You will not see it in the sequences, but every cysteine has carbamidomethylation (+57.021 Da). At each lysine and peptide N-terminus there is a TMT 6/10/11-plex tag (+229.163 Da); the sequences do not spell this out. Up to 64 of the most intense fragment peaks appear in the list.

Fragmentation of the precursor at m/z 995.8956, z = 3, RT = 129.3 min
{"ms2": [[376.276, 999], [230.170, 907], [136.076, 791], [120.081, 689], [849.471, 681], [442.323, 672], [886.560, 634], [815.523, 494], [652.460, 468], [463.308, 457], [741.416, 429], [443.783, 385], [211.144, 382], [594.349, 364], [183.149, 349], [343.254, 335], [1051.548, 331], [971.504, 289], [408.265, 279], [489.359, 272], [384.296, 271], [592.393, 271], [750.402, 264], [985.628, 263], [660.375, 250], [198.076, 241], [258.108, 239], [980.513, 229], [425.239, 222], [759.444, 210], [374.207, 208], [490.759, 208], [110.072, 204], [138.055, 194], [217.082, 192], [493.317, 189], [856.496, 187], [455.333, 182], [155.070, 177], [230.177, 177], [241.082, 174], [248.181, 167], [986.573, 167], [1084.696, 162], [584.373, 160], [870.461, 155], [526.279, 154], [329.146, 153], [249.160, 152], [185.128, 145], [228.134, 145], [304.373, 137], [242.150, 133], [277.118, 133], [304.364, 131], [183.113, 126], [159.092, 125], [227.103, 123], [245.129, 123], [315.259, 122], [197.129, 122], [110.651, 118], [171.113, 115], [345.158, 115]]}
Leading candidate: LVPLYAVVSEEPIYIVTEFMSK - 99%
Mods: only the fixed ones; Mass error: +2.0 ppm; Share of listed intensity explained: 55%; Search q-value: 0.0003; Protein's organism: Homo sapiens
Peak annotations: 376.276 [y1], 230.170 [tag ion], 136.076 [Imm-Y], 120.081 [Imm-F], 442.323 [b2], 886.560 [b6], 815.523 [b5], 652.460 [b4], 463.308 [y2], 741.416 [y4], 211.144 [internal PL], 594.349 [y3], 183.149 [internal PL-CO], 343.254 [b1], 971.504 [y6], 985.628 [b7], 374.207 [internal PLY], 217.082 [internal SE], 1084.696 [b8], 870.461 [y5], 277.118 [internal EF], 227.103 [internal EP], 315.259 [a1], 197.129 [internal VP], 171.113 [internal AV]

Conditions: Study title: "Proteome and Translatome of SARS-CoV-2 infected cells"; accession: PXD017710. The sample was taken from Homo sapiens. Conditions of this sample: run type: fraction series; material: cells; fraction: 6. Proteins were cut into peptides with trypsin. Spectra were recorded on Q Exactive HF using HCD fragmentation.